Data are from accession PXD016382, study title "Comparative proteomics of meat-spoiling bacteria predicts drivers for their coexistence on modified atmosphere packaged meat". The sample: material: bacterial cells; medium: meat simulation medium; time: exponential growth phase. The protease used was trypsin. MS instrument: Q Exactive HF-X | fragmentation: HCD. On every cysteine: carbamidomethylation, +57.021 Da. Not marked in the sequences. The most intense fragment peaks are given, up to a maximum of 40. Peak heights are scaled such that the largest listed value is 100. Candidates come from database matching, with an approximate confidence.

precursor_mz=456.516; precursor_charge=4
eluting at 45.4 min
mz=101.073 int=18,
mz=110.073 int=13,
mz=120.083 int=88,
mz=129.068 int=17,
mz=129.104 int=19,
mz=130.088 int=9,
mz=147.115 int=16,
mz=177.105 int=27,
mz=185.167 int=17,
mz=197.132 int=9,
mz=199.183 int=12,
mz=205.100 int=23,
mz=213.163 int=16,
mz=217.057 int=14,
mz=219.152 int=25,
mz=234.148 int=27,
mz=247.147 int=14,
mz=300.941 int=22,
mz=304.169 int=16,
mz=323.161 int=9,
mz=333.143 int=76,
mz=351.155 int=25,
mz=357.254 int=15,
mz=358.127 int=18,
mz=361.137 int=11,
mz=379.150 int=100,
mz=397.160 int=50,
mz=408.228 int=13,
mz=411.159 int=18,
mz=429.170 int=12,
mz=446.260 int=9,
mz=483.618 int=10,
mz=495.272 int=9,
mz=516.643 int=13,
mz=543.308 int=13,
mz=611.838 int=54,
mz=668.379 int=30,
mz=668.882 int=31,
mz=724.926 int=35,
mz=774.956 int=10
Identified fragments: y1 (147.115); y2 (234.148); y10++ (543.308); y11++ (611.838); y11+++ (408.228); y12++ (668.379); y13++ (724.926); y13+++ (483.618); y14+++ (516.643); b2 (129.068); y1-H2O (129.104); y1-NH3 (130.088); a2 (101.073); internal GFV (304.169); imm. H (110.073); imm. F (120.083); y12++ 13C (668.882)
Candidates, best first:
1. AGFVLIHDGARPLIESK [0.99]
Mods: none; Molecular formula: C83H135N23O23; Source protein: 2-C-methyl-D-erythritol 4-phosphate cytidylyltransferase (ispD, A0A7Z8CZU1); Protein positions: 100-116; Species: Carnobacterium divergens; Neutral mass: 1822.035 Da; Residues the ladder does not order: A1-G2, D8-E15